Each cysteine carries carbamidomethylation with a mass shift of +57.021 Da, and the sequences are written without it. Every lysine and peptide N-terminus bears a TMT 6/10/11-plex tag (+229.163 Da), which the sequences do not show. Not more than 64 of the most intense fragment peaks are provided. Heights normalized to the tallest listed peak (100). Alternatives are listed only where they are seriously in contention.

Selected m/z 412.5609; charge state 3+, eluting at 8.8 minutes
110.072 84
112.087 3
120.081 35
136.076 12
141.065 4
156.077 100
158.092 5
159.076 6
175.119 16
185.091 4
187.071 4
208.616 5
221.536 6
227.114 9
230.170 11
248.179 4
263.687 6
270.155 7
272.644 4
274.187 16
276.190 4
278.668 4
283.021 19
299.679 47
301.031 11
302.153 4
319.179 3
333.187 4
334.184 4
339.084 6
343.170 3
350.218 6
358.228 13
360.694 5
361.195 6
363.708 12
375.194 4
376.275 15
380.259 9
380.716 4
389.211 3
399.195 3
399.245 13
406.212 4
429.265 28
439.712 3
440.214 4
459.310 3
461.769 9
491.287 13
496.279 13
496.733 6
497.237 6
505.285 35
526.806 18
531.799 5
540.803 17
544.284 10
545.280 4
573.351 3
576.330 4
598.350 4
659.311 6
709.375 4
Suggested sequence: RPDQVPSAH (85%)
Modifications: only the fixed ones; Formula: C50[13C]4H87N16[15N]O16; Precursor mass error: -1.0 ppm; Cleavages seen: 5 of 8; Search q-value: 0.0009; From protein: DegT/DnrJ/EryC1/StrS family aminotransferase (E8L03_14870, A0ABX6NJ23); Protein positions: 278-286; Species: Oceanidesulfovibrio marinus; Observed mass: 1234.661 Da; Peptide ends: one end was not made by the enzyme; Order taken from the database: R1-D3, V5-P6
Labelled peaks: 156.077 y1, 227.114 y2, 598.350 b3, 299.679 b3^2, 363.708 b4^2, 461.769 b6^2, 505.285 b7^2, 540.803 b8^2, 709.375 b4-NH3, 496.279 b7-H2O^2, 531.799 b8-H2O^2, 141.065 int. SA-H2O, 159.076 int. SA, 185.091 int. PS, 440.214 int. PDQV, 110.072 immonium H, 112.087 immonium R-NH3, 230.170 intact tag

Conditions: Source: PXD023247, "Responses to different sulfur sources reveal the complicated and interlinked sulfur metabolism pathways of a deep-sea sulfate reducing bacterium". Sample origin: Oceanidesulfovibrio marinus. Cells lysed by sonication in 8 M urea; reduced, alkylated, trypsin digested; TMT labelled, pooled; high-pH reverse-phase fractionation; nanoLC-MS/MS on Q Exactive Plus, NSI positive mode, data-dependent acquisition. Sample conditions: run type: fraction series; strain: CS1; material: cells. Digestion: trypsin. How were the spectra acquired? On Q Exactive Plus, using HCD.